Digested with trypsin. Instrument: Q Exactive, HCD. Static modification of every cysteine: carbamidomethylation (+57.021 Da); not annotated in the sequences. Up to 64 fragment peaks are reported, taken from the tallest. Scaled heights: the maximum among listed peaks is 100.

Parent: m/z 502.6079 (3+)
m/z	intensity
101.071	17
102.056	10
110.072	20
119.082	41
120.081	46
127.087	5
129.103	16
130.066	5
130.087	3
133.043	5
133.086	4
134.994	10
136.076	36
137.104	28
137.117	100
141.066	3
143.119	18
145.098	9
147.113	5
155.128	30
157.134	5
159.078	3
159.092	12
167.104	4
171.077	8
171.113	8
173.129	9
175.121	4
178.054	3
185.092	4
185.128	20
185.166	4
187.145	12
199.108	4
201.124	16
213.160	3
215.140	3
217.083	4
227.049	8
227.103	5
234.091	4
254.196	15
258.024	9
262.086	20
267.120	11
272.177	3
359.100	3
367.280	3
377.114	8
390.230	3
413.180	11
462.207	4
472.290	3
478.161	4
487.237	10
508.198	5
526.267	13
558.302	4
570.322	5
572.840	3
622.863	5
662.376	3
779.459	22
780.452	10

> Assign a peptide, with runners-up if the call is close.
TCTDIK[Label:13C(6)15N(2)]PEWLVK[Label:13C(6)15N(2)] (almost certain, 99%)

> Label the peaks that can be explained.
102.056	imm(E)
133.043	imm(C(cam))
137.117	y1-H2O
155.128	y1
159.092	imm(W)
234.091	a2
254.196	y2
262.086	b2
367.280	y3
390.230	y6++
478.161	b4
622.863	y10++
779.459	y6